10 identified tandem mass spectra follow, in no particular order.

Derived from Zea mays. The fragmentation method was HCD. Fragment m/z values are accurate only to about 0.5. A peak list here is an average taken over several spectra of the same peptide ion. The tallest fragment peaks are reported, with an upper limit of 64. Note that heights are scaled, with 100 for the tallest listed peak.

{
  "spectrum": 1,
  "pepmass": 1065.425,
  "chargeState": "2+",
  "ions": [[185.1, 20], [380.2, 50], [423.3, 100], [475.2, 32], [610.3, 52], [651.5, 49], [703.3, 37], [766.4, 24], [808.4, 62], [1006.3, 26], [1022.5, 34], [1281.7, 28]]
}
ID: HLEDDS[+79.9663]EVDEDDEVIYK
ID confidence: 90%
Modifications: phosphorylation on S6; Matched intensity: 72%; Backbone bonds with an ion: 5 of 16
Matched peaks:
mz,ion
423.3,y3
651.5,y5
766.4,y6
380.2,b3
610.3,b5
808.4,b7-H3PO4
1022.5,b9-H3PO4

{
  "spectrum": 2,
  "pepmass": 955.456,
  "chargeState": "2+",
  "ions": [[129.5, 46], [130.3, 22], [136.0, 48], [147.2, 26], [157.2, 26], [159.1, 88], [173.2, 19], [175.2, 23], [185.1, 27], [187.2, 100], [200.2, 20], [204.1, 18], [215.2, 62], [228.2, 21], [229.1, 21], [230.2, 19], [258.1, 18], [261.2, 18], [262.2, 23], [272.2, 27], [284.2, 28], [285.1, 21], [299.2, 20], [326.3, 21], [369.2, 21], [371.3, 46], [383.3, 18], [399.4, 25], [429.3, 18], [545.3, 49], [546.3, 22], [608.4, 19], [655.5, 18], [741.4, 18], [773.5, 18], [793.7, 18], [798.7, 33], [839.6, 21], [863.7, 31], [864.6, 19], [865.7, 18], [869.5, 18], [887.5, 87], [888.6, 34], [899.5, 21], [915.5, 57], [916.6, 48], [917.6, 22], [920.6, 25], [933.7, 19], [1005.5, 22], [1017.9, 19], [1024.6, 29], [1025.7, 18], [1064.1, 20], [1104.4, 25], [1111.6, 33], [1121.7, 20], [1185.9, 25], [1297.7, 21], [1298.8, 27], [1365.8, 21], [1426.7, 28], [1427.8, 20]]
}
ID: IAWIEWSHPNMPWDK
ID confidence: 99%
Modifications: none; Matched intensity: 35%; Backbone bonds with an ion: 10 of 14
Matched peaks:
mz,ion
147.2,y1
262.2,y2
545.3,y4
887.5,y7
1024.6,y8
1111.6,y9
1297.7,y10
1426.7,y11
863.7,y13²⁺
185.1,b2
371.3,b3
1365.8,b11
773.5,y6-NH3
157.2,a2
159.1,imm W
546.3,y4+i
888.6,y7+i
1025.7,y8+i
1427.8,y11+i

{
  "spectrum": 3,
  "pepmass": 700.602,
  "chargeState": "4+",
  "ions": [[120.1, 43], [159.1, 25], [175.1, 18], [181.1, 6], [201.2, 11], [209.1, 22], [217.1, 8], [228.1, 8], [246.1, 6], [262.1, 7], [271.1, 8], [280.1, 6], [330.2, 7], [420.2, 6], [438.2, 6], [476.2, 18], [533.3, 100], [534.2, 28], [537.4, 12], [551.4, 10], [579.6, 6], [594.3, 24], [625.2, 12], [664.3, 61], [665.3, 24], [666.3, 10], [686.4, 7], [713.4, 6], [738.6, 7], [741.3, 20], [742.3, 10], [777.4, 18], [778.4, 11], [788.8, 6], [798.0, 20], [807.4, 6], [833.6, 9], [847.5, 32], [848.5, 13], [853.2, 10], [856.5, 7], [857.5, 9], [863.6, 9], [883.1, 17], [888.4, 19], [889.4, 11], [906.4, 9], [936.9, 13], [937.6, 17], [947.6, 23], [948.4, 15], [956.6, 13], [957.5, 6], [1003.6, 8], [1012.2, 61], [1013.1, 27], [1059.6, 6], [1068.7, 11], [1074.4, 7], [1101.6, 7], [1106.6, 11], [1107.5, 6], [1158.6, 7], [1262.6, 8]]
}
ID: HAAGTVGFFWLVNHGVAEELMGGMLR
ID confidence: 99%
Modifications: none; Matched intensity: 73%; Backbone bonds with an ion: 16 of 25; Protein's organism: Zea mays
Matched peaks:
mz,ion
175.1,y1
476.2,y4
533.3,y5
664.3,y6
777.4,y7
906.4,y8
1106.6,y10
1262.6,y12
863.6,y16²⁺
956.6,y17²⁺
209.1,b2
280.1,b3
438.2,b5
537.4,b6
741.3,b8
1074.4,b10
847.5,b16²⁺
883.1,b17²⁺
1012.2,b19²⁺
1068.7,b20²⁺
271.1,y2-NH3
262.1,b3-H2O
420.2,b5-H2O
1059.6,b20-H2O²⁺
181.1,a2
713.4,a8
594.3,b7 or b11²⁺
798.0,b15²⁺ or y15-H2O²⁺
888.4,b9 or y8-H2O
947.6,b18²⁺ or y17-H2O²⁺
120.1,imm F
159.1,imm W
534.2,y5+i
665.3,y6+i
742.3,b8+i
778.4,y7+i
1107.5,y10+i

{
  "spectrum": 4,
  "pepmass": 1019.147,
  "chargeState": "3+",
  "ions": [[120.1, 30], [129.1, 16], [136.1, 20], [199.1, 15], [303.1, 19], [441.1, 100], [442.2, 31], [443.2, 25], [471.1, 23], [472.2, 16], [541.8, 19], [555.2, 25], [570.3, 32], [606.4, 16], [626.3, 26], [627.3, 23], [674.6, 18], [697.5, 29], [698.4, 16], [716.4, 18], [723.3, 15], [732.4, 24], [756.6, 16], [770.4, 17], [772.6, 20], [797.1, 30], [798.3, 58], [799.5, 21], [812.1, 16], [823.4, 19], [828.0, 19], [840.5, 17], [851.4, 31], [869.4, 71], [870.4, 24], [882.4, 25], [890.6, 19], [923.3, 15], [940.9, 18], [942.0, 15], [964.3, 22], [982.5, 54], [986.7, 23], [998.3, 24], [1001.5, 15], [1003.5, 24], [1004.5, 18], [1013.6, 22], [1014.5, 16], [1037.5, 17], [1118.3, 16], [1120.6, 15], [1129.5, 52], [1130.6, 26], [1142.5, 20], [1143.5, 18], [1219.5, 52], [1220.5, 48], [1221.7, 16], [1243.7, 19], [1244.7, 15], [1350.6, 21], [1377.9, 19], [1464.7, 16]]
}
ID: FEGHVGPVTAM[+15.9949]SFSENGYFLATAAHDGVK
ID confidence: 99%
Modifications: oxidation on M11; Matched intensity: 47%; Backbone bonds with an ion: 13 of 28
Matched peaks:
mz,ion
303.1,y3
555.2,y5
626.3,y6
697.5,y7
798.3,y8
869.4,y9
982.5,y10
840.5,y16²⁺
1243.7,y24²⁺
471.1,b4
570.3,b5
823.4,b8
1142.5,b11
882.4,b17²⁺
1037.5,b19²⁺
129.1,y1-H2O
851.4,y9-H2O
1120.6,b21-H2O²⁺
723.3,b14-H2O²⁺ or y14-H2O²⁺
732.4,b14²⁺ or y14²⁺
797.1,y15²⁺ or b15²⁺
1129.5,y11 or b21²⁺
120.1,imm F
136.1,imm Y
698.4,y7+i
799.5,y8+i
870.4,y9+i

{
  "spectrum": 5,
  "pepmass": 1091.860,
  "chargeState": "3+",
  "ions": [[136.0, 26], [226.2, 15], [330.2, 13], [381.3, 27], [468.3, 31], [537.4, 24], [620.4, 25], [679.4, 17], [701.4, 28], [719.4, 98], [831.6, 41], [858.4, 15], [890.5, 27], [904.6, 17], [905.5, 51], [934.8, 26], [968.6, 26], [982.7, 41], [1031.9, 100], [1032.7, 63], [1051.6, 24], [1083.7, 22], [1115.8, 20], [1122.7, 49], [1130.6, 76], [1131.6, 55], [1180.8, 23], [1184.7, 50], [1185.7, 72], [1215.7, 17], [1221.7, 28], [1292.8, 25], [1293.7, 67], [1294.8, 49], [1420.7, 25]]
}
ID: GMGYGGRPEPPLPPDASSTLYIEGLPANC[+57.0215]TR
ID confidence: 90%
Modifications: carbamidomethylation on C29; Matched intensity: 45%; Backbone bonds with an ion: 6 of 30; Protein's organism: Zea mays
Matched peaks:
mz,ion
831.6,y7
1130.6,y10
1293.7,y11
1031.9,y19²⁺
679.4,b7
905.5,b9
701.4,y6-NH3
1292.8,b13-NH3
381.3,a4
934.8,y17²⁺ or b19²⁺
136.0,imm Y
1131.6,y10+i
1294.8,y11+i

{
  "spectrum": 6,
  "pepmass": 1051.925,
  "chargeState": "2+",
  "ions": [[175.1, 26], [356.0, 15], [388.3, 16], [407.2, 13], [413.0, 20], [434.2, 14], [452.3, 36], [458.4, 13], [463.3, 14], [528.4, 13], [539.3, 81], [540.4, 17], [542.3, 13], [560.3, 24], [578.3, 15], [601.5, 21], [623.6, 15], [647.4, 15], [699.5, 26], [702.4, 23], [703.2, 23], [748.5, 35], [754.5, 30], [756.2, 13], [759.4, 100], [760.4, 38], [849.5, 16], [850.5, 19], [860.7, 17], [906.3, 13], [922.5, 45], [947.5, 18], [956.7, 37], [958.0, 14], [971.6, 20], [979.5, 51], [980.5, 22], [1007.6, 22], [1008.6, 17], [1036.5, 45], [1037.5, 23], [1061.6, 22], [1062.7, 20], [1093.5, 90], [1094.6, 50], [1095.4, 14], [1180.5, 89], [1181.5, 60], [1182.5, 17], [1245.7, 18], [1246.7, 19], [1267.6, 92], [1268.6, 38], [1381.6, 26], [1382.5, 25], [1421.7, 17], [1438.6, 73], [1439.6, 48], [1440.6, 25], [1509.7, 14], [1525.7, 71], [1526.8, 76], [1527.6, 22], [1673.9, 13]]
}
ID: GSGGN[+0.9840]GFSGNSSGGGYGYSGGYR
ID confidence: 95%
Modifications: deamidation on N5; Matched intensity: 65%; Backbone bonds with an ion: 14 of 22
Matched peaks:
mz,ion
175.1,y1
452.3,y4
539.3,y5
702.4,y6
759.4,y7
922.5,y8
979.5,y9
1036.5,y10
1093.5,y11
1180.5,y12
1267.6,y13
1381.6,y14
1438.6,y15
1525.7,y16
578.3,b7
1421.7,y15-NH3
754.5,y16-H2O²⁺
560.3,b7-H2O
647.4,b8-H2O
906.3,b11-NH3
540.4,y5+i
760.4,y7+i
980.5,y9+i
1037.5,y10+i
1094.6,y11+i
1268.6,y13+i
1382.5,y14+i
1439.6,y15+i
1526.8,y16+i

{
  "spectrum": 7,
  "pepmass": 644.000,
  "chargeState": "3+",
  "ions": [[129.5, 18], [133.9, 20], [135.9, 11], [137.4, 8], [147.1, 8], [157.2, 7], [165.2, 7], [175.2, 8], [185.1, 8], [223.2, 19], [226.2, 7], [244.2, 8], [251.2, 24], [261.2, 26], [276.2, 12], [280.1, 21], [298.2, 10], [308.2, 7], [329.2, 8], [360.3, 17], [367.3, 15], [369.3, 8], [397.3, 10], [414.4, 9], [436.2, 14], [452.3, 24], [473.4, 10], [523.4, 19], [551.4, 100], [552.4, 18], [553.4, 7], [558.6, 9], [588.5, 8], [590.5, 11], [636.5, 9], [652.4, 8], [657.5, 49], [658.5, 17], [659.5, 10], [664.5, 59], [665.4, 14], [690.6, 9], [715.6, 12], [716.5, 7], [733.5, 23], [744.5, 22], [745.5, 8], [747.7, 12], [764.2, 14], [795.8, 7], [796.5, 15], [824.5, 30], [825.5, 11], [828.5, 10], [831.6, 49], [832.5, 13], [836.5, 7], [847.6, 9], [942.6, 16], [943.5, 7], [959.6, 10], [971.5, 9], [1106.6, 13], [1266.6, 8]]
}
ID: HISNVIC[+57.0215]FQSSPSLVNK
ID confidence: 99%
Modifications: carbamidomethylation on C7; Matched intensity: 66%; Backbone bonds with an ion: 13 of 16
Matched peaks:
mz,ion
147.1,y1
261.2,y2
360.3,y3
473.4,y4
657.5,y6
329.2,y6²⁺
744.5,y7
831.6,y8
959.6,y9
1106.6,y10
1266.6,y11
690.6,y12²⁺
251.2,b2
452.3,b4
551.4,b5
276.2,b5²⁺
664.5,b6
824.5,b7
971.5,b8
244.2,y2-NH3
942.6,y9-NH3
223.2,a2
523.4,a5
636.5,a6
796.5,a7
552.4,b5+i
658.5,y6+i
665.4,b6+i
745.5,y7+i
825.5,b7+i
832.5,y8+i
943.5,y9-NH3+i

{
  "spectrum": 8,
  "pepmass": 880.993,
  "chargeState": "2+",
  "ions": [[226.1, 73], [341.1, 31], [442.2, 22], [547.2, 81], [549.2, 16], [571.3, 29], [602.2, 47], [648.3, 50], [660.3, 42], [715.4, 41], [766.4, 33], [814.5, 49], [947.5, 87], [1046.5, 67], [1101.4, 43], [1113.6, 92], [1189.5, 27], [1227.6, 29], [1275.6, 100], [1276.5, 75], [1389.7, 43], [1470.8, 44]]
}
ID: KYGADITVVVIDDKPK
ID confidence: 90%
Modifications: none; Matched intensity: 52%; Backbone bonds with an ion: 5 of 15
Matched peaks:
mz,ion
602.2,y5
715.4,y6
814.5,y7
1113.6,y10
648.3,b6
947.5,b9
1046.5,b10
1389.7,b13
226.1,y2-H2O
571.3,b11-H2O²⁺

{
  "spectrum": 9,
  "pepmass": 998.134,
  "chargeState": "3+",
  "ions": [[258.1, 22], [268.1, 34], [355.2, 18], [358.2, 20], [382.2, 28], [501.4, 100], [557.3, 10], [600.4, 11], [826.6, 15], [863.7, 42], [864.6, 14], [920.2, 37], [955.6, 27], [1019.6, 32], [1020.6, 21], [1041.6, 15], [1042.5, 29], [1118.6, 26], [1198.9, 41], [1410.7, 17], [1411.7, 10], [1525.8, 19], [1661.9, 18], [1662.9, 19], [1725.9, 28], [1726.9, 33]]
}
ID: FFSSQSNNELISLDEYVENM[+15.9949]KPEQK
ID confidence: 90%
Modifications: oxidation on M20; Matched intensity: 67%; Backbone bonds with an ion: 9 of 24
Matched peaks:
mz,ion
501.4,y4
1019.6,y8
1118.6,y9
1410.7,y11
1525.8,y12
1725.9,y14
863.7,y14²⁺
920.2,y15²⁺
1198.9,y20²⁺
382.2,b3
258.1,y2-NH3
1020.6,y8+i
1411.7,y11+i
1726.9,y14+i

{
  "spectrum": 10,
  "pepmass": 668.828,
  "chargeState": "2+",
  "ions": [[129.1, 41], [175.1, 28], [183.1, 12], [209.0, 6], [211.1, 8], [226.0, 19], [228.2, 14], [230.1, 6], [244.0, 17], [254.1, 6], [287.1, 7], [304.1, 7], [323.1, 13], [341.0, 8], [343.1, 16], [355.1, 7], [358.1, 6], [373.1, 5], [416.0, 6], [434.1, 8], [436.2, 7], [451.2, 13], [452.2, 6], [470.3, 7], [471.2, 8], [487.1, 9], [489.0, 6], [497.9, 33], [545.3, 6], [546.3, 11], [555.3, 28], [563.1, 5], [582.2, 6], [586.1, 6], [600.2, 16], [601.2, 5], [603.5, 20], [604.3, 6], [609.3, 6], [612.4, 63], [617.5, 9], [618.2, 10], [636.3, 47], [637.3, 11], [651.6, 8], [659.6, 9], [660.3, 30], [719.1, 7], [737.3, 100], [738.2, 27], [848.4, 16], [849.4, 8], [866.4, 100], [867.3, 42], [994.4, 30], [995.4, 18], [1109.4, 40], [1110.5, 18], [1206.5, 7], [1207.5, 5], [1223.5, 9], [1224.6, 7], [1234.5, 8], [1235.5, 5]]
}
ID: INDKETGQFER
ID confidence: 99%
Modifications: none; Matched intensity: 71%; Backbone bonds with an ion: 9 of 10
Matched peaks:
mz,ion
175.1,y1
304.1,y2
451.2,y3
636.3,y5
737.3,y6
866.4,y7
994.4,y8
497.9,y8²⁺
1109.4,y9
555.3,y9²⁺
1223.5,y10
612.4,y10²⁺
228.2,b2
343.1,b3
471.2,b4
600.2,b5
287.1,y2-NH3
434.1,y3-NH3
618.2,y5-H2O
848.4,y7-H2O
546.3,y9-H2O²⁺
1206.5,y10-NH3
211.1,b2-NH3
582.2,b5-H2O
659.6,precursor-H2O²⁺
601.2,b5+i
637.3,y5+i
738.2,y6+i
867.3,y7+i
995.4,y8+i
1110.5,y9+i
1207.5,y10-NH3+i
1224.6,y10+i